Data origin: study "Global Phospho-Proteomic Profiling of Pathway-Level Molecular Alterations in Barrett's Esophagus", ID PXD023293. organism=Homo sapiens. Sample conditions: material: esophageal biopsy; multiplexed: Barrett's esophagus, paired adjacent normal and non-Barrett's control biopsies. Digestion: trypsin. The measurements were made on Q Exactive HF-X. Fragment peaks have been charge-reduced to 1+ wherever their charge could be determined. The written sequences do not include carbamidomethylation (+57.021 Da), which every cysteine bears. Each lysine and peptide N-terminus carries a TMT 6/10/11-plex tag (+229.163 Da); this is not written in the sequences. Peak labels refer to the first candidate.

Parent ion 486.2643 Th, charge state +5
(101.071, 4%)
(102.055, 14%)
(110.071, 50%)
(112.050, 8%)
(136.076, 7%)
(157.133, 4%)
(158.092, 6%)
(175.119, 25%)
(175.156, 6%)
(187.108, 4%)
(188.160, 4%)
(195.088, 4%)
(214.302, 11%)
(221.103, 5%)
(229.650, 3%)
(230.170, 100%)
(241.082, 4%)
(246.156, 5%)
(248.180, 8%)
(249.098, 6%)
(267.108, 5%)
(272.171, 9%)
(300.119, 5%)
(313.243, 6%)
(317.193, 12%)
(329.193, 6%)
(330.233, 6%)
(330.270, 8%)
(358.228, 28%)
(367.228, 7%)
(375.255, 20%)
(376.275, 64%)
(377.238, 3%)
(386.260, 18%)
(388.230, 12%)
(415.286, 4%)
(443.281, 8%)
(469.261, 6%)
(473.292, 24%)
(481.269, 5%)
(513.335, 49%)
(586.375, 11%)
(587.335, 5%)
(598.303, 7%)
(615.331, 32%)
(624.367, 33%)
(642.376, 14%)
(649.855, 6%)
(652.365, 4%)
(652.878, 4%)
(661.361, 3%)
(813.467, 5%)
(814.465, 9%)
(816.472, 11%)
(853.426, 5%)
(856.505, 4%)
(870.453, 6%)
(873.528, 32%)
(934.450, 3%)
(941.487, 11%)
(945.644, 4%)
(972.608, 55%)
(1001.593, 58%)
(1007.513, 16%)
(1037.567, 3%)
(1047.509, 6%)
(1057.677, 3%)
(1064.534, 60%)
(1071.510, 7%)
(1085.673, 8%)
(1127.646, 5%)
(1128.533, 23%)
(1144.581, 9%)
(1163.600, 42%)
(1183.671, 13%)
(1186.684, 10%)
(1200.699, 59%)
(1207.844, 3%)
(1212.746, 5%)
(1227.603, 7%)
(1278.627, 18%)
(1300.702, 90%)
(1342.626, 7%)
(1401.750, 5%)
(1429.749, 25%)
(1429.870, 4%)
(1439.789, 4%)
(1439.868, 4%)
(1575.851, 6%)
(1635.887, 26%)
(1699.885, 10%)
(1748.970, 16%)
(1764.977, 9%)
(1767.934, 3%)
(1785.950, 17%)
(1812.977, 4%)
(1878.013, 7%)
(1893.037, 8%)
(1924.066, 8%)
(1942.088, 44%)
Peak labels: 230.170: cleaved tag; 1064.534: y10-64; 1200.699: b6; 110.071: imm. H; 1163.600: y11-64; 615.331: b3; 358.228: b1; 1635.887: y13-64; 175.119: y1; 1128.533: y10; 1278.627: y12-64; 1748.970: y14-64; 1007.513: y9-64; 102.055: imm. E; 1183.671: b6-17; 388.230: y4; 317.193: y3; 816.472: b10-18^2+; 586.375: internal LKD; 1699.885: y13; 1764.977: b11; 1893.037: b12; 1085.673: b5; 1878.013: y15-64; 598.303: b3-17; 1342.626: y12; 1071.510: y9; 1227.603: y11; 469.261: b2-17; 330.233: a1; 158.092: y1-17; 870.453: y8-64; 587.335: a3; 246.156: y2; 101.071: imm. Q; 1812.977: y14; 1057.677: a5; 934.450: y8
Assignment: QQELKDVGHRDQM[Oxidation]AAAR, 99%
PTMs: oxidation on M13
Molecular formula: C95[13C]8H173N31[15N]2O32S
Matched intensity: 46%
Bond coverage: 14 of 16
Protein: Catenin alpha-1 (CTNNA1, P35221)
Position in protein: 195-211
Protein's organism: Homo sapiens
Precursor neutral mass: 2426.285 Da